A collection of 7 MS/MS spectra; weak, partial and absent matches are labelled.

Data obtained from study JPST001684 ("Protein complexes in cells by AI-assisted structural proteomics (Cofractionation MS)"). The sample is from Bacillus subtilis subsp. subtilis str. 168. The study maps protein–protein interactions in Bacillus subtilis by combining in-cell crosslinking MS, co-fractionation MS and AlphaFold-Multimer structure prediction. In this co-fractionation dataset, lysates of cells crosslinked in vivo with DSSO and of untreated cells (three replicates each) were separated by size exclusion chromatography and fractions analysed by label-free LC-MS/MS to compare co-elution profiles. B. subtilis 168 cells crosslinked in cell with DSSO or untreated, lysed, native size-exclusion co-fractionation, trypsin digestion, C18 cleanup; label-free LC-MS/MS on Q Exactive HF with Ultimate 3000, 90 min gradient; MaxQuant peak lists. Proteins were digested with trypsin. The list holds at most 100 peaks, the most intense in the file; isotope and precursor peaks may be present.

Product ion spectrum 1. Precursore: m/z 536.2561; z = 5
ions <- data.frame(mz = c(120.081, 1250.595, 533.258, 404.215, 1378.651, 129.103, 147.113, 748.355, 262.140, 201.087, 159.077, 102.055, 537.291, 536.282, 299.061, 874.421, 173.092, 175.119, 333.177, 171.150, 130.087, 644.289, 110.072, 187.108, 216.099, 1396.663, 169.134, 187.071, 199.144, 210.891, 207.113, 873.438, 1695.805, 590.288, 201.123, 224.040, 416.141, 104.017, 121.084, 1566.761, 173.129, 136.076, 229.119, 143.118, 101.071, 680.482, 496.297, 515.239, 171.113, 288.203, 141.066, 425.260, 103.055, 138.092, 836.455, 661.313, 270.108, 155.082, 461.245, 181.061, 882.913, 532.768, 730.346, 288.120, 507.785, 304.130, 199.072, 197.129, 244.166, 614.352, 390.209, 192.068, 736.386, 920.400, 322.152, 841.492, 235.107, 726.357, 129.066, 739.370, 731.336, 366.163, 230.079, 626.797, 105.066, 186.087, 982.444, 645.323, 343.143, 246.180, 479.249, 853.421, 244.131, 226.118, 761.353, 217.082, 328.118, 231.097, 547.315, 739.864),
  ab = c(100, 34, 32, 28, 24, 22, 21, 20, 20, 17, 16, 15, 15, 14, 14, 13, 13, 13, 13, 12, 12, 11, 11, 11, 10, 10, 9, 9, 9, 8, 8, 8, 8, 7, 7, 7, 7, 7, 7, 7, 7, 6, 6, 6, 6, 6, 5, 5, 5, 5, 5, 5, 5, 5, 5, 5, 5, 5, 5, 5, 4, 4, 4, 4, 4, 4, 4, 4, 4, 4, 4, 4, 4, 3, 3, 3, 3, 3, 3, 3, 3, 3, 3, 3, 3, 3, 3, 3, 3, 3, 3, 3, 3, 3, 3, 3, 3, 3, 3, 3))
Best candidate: DANDVC[+71.0371]AHIR[+0.9840]KTVAESFSQEAADK
Estimated confidence: 25%
Close rivals: DAN[+0.9840]DVC[+71.0371]AHIRKTVAESFSQEAADK (10%)
Peak annotations, assuming the first: 147.113: y1 | 262.140: y2 | 333.177: y3 | 404.215: y4 | 533.258: y5 | 661.313: y6 | 748.355: y7 | 982.444: y9 | 187.071: b2 | 416.141: b4 | 1396.663: b12 | 1566.761: b14 | 1695.805: b15 | 129.103: y1-H2O | 130.087: y1-NH3 | 244.131: y2-H2O | 515.239: y5-H2O | 644.289: y6-NH3 | 322.152: y6-H2O^2 | 730.346: y7-H2O | 366.163: y7-NH3^2 | 1378.651: b12-H2O | 739.370: b13-H2O^2 | 882.913: b16-H2O^2 | 159.077: a2 | 143.118: int VA-CO | 171.113: int VA | 173.092: int AE-CO | 173.129: int TV-CO | 186.087: int AN | 199.072: int ES-H2O | 201.087: int AE | 201.123: int TV | 207.113: int SF-CO | 216.099: int SQ | 217.082: int ES | 230.079: int ND | 235.107: int SF | 270.108: int AES-H2O | 288.120: int AES | 101.071: imm Q | 102.055: imm E | 110.072: imm H | 120.081: imm F | 121.084: imm F+i

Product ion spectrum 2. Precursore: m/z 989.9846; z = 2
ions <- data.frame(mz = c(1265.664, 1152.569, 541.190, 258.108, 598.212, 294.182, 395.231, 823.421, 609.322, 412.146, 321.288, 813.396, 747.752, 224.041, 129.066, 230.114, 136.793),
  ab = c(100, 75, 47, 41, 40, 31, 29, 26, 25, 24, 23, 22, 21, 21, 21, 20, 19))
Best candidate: QEGNEGVLTVEVDAE(me)TFK
Estimated confidence: 40%
Peak annotations: 294.182: y2 | 395.231: y3 | 609.322: y5 | 823.421: y7 | 1152.569: y10 | 1265.664: y11 | 258.108: b2 | 412.146: b4-NH3 | 541.190: b5-NH3 | 598.212: b6-NH3 | 230.114: a2

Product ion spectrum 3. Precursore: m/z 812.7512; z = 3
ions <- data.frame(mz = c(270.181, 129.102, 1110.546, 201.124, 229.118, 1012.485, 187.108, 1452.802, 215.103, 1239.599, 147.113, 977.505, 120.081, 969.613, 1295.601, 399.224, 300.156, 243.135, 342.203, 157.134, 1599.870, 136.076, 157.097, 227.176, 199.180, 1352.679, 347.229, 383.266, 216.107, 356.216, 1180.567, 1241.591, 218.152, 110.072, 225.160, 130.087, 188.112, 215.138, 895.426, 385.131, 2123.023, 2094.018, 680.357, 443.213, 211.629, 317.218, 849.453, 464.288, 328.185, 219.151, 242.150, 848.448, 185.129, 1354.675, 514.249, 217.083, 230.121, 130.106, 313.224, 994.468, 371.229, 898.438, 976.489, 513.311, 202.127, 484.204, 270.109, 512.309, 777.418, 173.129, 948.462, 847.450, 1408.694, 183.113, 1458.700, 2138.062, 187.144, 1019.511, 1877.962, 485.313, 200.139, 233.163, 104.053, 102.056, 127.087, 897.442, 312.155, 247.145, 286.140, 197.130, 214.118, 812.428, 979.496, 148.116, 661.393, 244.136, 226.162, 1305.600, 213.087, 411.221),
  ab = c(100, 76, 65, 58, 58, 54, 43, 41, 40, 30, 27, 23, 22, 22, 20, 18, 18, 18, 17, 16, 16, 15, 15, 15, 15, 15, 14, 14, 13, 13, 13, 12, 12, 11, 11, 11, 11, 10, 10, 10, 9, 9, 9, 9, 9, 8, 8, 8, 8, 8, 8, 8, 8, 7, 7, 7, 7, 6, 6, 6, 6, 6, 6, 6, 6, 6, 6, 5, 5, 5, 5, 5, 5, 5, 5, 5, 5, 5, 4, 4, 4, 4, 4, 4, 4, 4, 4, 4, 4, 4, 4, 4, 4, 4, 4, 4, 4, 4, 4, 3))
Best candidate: not identified

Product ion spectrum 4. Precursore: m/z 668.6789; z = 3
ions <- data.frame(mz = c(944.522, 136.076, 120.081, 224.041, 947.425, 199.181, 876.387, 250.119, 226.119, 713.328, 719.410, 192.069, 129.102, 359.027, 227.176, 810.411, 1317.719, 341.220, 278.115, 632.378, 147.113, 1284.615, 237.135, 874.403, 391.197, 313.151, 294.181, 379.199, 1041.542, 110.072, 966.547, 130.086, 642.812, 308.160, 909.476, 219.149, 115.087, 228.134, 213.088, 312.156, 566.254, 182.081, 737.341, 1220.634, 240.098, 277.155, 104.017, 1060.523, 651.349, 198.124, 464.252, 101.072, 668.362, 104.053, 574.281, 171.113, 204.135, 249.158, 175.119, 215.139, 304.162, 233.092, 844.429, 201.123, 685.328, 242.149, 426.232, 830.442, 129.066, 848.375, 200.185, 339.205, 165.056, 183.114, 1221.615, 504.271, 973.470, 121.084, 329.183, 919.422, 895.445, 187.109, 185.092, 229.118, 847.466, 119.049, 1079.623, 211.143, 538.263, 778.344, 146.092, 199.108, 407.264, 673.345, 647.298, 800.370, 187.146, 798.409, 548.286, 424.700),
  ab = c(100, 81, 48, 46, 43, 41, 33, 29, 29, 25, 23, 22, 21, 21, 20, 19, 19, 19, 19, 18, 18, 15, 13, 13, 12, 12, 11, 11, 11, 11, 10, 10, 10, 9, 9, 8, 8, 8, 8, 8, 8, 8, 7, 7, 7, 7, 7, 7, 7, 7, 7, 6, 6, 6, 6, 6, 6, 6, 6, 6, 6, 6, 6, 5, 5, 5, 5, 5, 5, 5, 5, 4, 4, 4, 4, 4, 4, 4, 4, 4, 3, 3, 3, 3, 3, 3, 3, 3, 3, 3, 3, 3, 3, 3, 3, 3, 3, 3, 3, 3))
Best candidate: VHE(me)GEFYALPQSPQLFK
Estimated confidence: 45%
Close rivals: VHEGE(me)FYALPQSPQLFK (45%)
Source protein: Aspartate--tRNA(Asp/Asn) ligase (aspS, O32038)
Peak annotations, assuming the first: 147.113: y1 | 294.181: y2 | 407.264: y3 | 204.135: y3^2 | 632.378: y5 | 719.410: y6 | 847.466: y7 | 944.522: y8 | 237.135: b2 | 566.254: b5 | 713.328: b6 | 876.387: b7 | 947.425: b8 | 1060.523: b9 | 129.102: y1-H2O | 130.086: y1-NH3 | 277.155: y2-NH3 | 830.442: y7-NH3 | 464.252: y8-NH3^2 | 538.263: a5 | 685.328: a6 | 185.092: int SP | 198.124: int PQ-CO | 211.143: int LP | 226.119: int PQ | 242.149: int QL | 313.151: int PQS | 339.205: int LPQ | 426.232: int LPQS | 651.349: int PQSPQL | 101.072: imm Q | 110.072: imm H | 120.081: imm F | 136.076: imm Y | 121.084: imm F+i

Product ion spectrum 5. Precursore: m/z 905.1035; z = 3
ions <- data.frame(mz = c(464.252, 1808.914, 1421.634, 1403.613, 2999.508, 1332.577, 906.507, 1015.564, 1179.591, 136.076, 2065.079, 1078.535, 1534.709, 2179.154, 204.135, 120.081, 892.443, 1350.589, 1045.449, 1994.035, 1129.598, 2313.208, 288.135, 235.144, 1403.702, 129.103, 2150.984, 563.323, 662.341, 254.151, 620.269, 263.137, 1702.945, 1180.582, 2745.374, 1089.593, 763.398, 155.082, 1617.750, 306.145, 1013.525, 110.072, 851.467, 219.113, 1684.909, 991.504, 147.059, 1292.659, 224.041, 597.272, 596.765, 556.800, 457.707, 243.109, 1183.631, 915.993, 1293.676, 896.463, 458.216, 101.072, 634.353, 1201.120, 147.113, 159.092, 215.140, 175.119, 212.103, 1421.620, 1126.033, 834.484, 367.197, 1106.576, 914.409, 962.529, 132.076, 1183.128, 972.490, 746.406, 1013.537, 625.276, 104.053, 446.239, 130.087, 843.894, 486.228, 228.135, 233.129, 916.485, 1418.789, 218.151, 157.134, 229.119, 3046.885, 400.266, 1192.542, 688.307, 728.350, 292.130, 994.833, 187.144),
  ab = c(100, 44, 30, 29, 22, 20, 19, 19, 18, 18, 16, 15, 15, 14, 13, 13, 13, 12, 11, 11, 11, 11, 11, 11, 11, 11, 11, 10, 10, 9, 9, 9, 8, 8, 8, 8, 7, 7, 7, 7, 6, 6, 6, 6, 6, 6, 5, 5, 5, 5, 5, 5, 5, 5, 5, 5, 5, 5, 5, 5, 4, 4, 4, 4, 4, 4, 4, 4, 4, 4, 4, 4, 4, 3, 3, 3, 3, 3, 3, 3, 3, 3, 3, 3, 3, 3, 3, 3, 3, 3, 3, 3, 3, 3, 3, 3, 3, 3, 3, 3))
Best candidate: PNHHELGEMFGTAITSVEEAVPYGK
Estimated confidence: 99%
Explained intensity: 48% | Source protein: 1-phosphofructokinase (fruK, O31714)
Peak annotations: 147.113: y1 | 204.135: y2 | 367.197: y3 | 464.252: y4 | 563.323: y5 | 634.353: y6 | 763.398: y7 | 892.443: y8 | 991.504: y9 | 1078.535: y10 | 1179.591: y11 | 1292.659: y12 | 212.103: b2 | 486.228: b4 | 728.350: b6 | 914.409: b8 | 457.707: b8^2 | 1045.449: b9 | 596.765: b10^2 | 625.276: b11^2 | 1350.589: b12 | 1421.620: b13 | 1534.709: b14 | 2150.984: b20 | 129.103: y1-H2O | 130.087: y1-NH3 | 446.239: y4-H2O | 1332.577: b12-H2O | 1403.613: b13-H2O | 1617.750: b15-H2O | 187.144: int IT-CO | 215.140: int IT | 229.119: int VE | 288.135: int FGT-H2O | 306.145: int FGT | 104.053: imm M | 110.072: imm H | 120.081: imm F | 136.076: imm Y

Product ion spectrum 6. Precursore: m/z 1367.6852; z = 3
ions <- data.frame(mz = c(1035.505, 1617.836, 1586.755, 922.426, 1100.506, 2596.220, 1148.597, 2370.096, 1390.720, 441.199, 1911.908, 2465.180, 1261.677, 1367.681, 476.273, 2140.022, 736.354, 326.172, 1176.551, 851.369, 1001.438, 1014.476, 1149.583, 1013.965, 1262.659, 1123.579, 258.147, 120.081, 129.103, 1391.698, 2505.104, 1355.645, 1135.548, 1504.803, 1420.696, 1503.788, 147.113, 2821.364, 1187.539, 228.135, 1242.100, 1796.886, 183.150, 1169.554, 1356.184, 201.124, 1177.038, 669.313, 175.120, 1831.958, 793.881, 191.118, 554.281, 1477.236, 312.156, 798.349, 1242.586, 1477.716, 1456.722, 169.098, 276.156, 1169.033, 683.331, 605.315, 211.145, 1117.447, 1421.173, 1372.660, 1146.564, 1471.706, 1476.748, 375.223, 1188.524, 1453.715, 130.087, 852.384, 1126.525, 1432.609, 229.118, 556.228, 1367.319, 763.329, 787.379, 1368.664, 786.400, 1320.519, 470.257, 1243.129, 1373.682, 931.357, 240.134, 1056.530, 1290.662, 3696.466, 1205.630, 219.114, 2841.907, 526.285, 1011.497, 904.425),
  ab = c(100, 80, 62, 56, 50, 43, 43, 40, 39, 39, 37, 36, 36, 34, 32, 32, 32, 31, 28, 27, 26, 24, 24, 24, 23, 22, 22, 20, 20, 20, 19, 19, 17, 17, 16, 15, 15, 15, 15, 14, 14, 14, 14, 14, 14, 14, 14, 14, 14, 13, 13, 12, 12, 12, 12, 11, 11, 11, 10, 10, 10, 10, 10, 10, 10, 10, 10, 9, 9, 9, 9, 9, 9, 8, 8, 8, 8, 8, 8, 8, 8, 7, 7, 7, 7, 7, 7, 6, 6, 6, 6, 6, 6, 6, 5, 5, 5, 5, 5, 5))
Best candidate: AFSDDNITHVSGKVDPIDDIETINLELILADMETVEK with an M+1 precursor
Estimated confidence: 99%
Explained intensity: 72% | Source protein: Ribosome-binding ATPase YchF (ychF, P37518)
Peak annotations: 147.113: y1 | 276.156: y2 | 375.223: y3 | 476.273: y4 | 605.315: y5 | 736.354: y6 | 851.369: y7 | 922.426: y8 | 1035.505: y9 | 1148.597: y10 | 1261.677: y11 | 1390.720: y12 | 1503.788: y13 | 1617.836: y14 | 1831.958: y16 | 219.114: b2 | 763.329: b7 | 1001.438: b9 | 1100.506: b10 | 1187.539: b11 | 1372.660: b13 | 1471.706: b14 | 1586.755: b15 | 793.881: b15^2 | 1796.886: b17 | 1911.908: b18 | 1013.965: b19^2 | 2140.022: b20 | 2370.096: b22 | 1242.100: b23^2 | 1355.645: b25^2 | 1476.748: b27^2 | 129.103: y1-H2O | 130.087: y1-NH3 | 258.147: y2-H2O | 904.425: y8-H2O | 1373.682: y12-NH3 | 1356.184: y24-NH3^2 | 1453.715: b14-H2O | 1126.525: b21-NH3^2 | 1176.551: b22-H2O^2 | 2465.180: b23-H2O | 2821.364: b26-H2O | 191.118: a2 | 183.150: int PI-CO | 201.124: int TV | 211.145: int PI | 228.135: int NI | 229.118: int ID | 312.156: int VDP | 326.172: int DPI | 441.199: int DPID | 554.281: int PIDDI | 683.331: int PIDDIE | 120.081: imm F | 1014.476: b19^2+i | 1504.803: y13+i

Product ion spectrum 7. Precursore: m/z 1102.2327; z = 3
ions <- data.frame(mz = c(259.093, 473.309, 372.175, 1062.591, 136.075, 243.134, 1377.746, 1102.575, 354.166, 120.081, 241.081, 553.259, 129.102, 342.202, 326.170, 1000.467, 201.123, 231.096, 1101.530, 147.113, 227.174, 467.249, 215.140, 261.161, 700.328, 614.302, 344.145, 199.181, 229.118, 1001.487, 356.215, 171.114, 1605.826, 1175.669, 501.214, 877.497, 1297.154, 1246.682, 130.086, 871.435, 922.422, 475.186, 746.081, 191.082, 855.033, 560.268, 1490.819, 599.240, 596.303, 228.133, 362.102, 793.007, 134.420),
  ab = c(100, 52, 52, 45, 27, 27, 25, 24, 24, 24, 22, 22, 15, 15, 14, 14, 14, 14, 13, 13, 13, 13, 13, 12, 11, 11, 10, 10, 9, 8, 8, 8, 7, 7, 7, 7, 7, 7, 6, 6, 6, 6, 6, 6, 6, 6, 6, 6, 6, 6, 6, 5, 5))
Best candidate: EEIIEVMDDLLANNVDIMAIGQYLQPTKK with an M+1 precursor
Estimated confidence: 80%
Peak annotations: 147.113: y1 | 473.309: y4 | 877.497: y7 | 1062.591: y9 | 1175.669: y10 | 1377.746: y12 | 1490.819: y13 | 259.093: b2 | 372.175: b3 | 614.302: b5 | 129.102: y1-H2O | 130.086: y1-NH3 | 241.081: b2-H2O | 354.166: b3-H2O | 467.249: b4-H2O | 596.303: b5-H2O | 231.096: a2 | 171.114: int IG | 199.181: int II-CO | 201.123: int EV-CO | 215.140: int EI-CO | 227.174: int II | 229.118: int EV | 243.134: int EI | 342.202: int IEV | 344.145: int DDL | 356.215: int EII | 362.102: int MDD | 475.186: int EVMD | 136.075: imm Y